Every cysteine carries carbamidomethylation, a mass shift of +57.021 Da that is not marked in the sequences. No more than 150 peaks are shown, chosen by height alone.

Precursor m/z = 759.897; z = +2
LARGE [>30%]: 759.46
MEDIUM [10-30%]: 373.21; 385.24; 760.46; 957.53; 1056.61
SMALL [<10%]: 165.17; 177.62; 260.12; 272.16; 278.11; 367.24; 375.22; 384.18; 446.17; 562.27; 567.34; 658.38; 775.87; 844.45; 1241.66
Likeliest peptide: YNGQVLADALTPEK, very likely, 90%
Chemical formula: C67H107N17O23; Monoisotopic mass: 1517.7726 Da; Intensity explained: 31%; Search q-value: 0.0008; Neutral mass: 1517.779 Da; Residues the ladder does not order: Y1-N2, G3-Q4, A7-D8, A9-T11, P12-K14
Assigned peaks: y3 373.21, y6 658.38, y8 844.45, y9 957.53, y10 1056.61, y12 1241.66, b2 278.11, b5 562.27, b4-NH3 446.17

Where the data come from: Organisms in this study: Ramazzottius varieornatus and Hypsibius exemplaris. Storage cells from 100 starved adults per replicate isolated in HBSS, filtered (35 µm), processed with iST kit (lysis, trypsin digestion); nanoLC C18 120 min gradient, Orbitrap Exploris 480 with FAIMS (CV -45/-60), DDA HCD. Sample conditions: material: storage cells; treatment: starved 48 h. Digestion: trypsin. The measurements used Orbitrap Exploris 480 as the mass spectrometer and HCD for fragmentation.